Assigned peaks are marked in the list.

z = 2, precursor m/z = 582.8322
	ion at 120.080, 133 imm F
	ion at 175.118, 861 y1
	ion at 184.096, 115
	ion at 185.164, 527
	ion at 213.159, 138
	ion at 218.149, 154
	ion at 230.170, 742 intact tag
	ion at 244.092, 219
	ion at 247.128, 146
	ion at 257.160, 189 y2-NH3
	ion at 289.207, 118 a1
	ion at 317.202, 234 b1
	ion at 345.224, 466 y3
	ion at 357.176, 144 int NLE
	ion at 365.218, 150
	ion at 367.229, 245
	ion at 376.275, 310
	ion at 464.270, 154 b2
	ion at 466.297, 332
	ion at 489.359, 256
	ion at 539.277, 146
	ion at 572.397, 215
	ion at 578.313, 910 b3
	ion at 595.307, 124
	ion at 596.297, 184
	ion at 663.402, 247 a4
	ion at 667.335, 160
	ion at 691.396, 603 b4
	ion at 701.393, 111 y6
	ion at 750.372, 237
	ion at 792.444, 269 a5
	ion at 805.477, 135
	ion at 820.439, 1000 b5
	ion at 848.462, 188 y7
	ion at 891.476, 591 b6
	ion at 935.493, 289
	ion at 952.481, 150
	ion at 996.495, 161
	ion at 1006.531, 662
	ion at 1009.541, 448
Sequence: (tmt)-SFNLEAVR
Estimated probability: 99%
Monoisotopic mass: 1163.6502 Da
Precursor error: -0.3 ppm
Backbone bonds with an ion: 7 of 7
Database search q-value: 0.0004
Residues the ladder does not order: none

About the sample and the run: Protease for the digest: trypsin. The instrument was Orbitrap Fusion Lumos.